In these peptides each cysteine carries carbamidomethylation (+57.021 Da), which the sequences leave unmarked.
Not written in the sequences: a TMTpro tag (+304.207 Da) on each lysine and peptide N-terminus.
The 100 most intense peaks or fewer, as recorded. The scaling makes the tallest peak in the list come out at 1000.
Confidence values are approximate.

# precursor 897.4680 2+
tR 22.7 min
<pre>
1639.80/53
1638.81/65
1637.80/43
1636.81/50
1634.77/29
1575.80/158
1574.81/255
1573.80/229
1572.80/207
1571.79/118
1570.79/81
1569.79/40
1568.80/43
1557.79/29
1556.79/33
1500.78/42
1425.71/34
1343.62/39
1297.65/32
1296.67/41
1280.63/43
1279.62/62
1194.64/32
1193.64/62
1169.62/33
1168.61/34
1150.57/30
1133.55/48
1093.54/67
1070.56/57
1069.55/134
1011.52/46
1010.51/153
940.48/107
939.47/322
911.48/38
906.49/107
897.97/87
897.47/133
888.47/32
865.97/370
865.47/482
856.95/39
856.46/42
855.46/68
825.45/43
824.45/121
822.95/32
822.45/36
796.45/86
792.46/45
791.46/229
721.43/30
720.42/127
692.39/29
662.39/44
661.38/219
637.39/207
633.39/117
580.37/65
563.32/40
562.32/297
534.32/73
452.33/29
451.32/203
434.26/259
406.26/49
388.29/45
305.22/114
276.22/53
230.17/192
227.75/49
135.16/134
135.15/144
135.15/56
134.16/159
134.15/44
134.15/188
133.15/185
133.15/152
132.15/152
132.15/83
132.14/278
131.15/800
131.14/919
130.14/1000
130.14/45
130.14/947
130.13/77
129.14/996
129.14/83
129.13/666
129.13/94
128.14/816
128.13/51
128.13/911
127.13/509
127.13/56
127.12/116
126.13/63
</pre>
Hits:
1. EQVYDAM[+15.9949]GEK - firm, 99%
Modifications: oxidation on M7
Elemental formula: C65[13C]14H126N14[15N]4O26S
Calculated monoisotopic mass: 1792.9162 Da
Precursor error: +2.9 ppm
Organism: Homo sapiens
Observed mass: 1792.921 Da
Annotated peaks:
| m/z | ion |
|---|---|
| 451.32 | y1 |
| 580.37 | y2 |
| 637.39 | y3 |
| 855.46 | y5 |
| 1133.55 | y7 |
| 434.26 | b1 |
| 562.32 | b2 |
| 661.38 | b3 |
| 824.45 | b4 |
| 939.47 | b5 |
| 1010.51 | b6 |
| 1343.62 | b9 |
| 720.42 | y4-CH4SO |
| 791.46 | y5-CH4SO |
| 906.49 | y6-CH4SO |
| 1069.55 | y7-CH4SO |
| 1168.61 | y8-CH4SO |
| 1093.54 | b7-CH4SO |
| 1150.57 | b8-CH4SO |
| 1279.62 | b9-CH4SO |
| 406.26 | a1 |
| 534.32 | a2 |
| 633.39 | a3 |
| 796.45 | a4 |
| 911.48 | a5 |
| 865.47 | precursor-CH4SO++ |
| 888.47 | precursor-H2O++ |
| 897.47 | precursor++ |
| 305.22 | intact tag |
| 126.13 | reporter |
| 127.12 | reporter |
| 127.13 | reporter |
| 127.13 | reporter |
| 128.13 | reporter |
| 128.13 | reporter |
| 128.14 | reporter |
| 129.13 | reporter |
| 129.13 | reporter |
| 129.14 | reporter |
| 129.14 | reporter |
| 130.13 | reporter |
| 130.14 | reporter |
| 130.14 | reporter |
| 130.14 | reporter |
| 131.14 | reporter |
| 131.15 | reporter |
| 132.14 | reporter |
| 132.15 | reporter |
| 132.15 | reporter |
| 133.15 | reporter |
| 133.15 | reporter |
| 134.15 | reporter |
| 134.15 | reporter |
| 134.16 | reporter |
| 135.15 | reporter |
| 135.15 | reporter |
| 135.16 | reporter |
| 452.33 | y1 isotope |
| 563.32 | b2 isotope |
| 662.39 | b3 isotope |
| 721.43 | y4-CH4SO isotope |
| 792.46 | y5-CH4SO isotope |
| 825.45 | b4 isotope |
| 856.46 | y5 isotope |
| 865.97 | precursor-CH4SO++ isotope |
| 897.97 | precursor++ isotope |
| 940.48 | b5 isotope |
| 1011.52 | b6 isotope |
| 1070.56 | y7-CH4SO isotope |
| 1169.62 | y8-CH4SO isotope |
| 1280.63 | b9-CH4SO isotope |

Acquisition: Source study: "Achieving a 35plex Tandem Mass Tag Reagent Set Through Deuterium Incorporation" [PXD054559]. Sample species: Homo sapiens. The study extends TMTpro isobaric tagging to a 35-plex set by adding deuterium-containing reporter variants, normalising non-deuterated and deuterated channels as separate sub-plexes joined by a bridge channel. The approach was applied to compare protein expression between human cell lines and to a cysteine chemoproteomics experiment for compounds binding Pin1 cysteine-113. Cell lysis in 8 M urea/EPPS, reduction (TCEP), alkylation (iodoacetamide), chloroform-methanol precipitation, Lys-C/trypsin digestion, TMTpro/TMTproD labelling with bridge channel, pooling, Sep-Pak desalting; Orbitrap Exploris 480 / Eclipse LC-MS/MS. Recorded for this sample: material: cells. The peptides come from proteins digested with trypsin. The fragmentation method was HCD.